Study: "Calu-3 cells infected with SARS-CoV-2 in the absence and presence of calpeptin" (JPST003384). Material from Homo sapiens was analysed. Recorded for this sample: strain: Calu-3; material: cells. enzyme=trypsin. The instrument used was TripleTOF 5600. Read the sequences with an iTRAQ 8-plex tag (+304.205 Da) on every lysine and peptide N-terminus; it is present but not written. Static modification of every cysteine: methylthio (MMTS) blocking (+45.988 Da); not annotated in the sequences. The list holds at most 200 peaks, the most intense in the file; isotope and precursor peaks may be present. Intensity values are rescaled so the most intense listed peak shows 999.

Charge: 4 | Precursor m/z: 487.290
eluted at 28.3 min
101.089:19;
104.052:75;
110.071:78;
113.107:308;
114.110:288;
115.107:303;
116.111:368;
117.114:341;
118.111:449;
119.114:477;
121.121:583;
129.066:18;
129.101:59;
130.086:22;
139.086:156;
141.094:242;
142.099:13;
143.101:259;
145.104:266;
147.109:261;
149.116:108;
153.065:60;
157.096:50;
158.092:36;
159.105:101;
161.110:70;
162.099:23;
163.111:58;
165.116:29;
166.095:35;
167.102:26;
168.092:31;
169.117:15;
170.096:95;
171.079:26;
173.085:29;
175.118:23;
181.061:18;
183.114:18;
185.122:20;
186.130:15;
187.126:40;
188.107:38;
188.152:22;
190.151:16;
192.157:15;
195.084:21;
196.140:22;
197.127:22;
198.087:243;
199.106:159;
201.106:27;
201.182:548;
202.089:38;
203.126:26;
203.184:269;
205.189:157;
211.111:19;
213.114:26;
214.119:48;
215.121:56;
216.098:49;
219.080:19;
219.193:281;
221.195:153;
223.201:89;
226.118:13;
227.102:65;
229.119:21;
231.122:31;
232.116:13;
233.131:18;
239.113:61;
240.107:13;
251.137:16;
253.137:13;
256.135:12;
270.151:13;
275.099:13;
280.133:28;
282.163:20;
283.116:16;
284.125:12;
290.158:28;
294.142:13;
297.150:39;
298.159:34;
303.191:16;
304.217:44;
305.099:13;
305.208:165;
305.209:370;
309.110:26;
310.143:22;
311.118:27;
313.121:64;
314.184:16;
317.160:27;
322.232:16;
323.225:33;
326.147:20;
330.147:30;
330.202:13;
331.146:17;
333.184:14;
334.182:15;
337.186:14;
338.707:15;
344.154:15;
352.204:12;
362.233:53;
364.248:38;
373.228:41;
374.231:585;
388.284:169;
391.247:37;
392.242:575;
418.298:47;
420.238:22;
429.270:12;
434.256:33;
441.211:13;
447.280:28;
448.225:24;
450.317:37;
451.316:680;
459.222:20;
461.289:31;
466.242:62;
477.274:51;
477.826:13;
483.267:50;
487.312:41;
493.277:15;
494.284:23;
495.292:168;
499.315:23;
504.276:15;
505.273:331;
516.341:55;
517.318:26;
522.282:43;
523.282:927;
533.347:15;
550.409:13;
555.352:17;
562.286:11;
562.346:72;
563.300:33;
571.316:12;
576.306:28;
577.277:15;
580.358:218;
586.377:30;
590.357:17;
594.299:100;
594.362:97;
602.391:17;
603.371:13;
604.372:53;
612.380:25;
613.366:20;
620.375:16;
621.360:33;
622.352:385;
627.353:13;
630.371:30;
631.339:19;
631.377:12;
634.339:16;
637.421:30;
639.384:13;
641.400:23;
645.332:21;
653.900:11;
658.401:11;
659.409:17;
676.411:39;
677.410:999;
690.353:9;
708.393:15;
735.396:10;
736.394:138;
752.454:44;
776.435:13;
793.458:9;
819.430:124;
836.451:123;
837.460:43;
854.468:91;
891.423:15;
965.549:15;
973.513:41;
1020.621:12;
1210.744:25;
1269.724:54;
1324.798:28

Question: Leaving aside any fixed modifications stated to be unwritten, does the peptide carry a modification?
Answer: No reportable modification.

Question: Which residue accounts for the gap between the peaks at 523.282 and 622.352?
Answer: A difference of 99.070 is observed; it matches valine (V), residue mass 99.068.

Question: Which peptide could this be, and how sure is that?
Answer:
1. SMVNTKPEK - secure

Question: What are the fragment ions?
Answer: [(677.41, "y_3"), (523.28, "b_2"), (451.32, "y_1"), (121.12, "tag reporter"), (392.24, "b_1"), (119.11, "tag reporter"), (118.11, "tag reporter"), (622.35, "b_3"), (305.21, "whole tag"), (116.11, "tag reporter"), (117.11, "tag reporter"), (505.27, "b_2-H2O"), (113.11, "tag reporter"), (115.11, "tag reporter"), (114.11, "tag reporter"), (580.36, "y_2"), (495.29, "a_2"), (736.39, "b_4"), (819.43, "b_5-H2O"), (594.36, "a_3"), (104.05, "M immonium"), (562.35, "y_2-H2O"), (364.25, "a_1"), (1324.80, "y_6"), (1210.74, "y_5"), (555.35, "y_4²⁺"), (708.39, "a_4"), (330.20, "y_3-H2O²⁺"), (653.90, "y_6-H2O²⁺")]

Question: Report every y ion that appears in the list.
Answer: y1, y2, y3, y4, y5 and y6.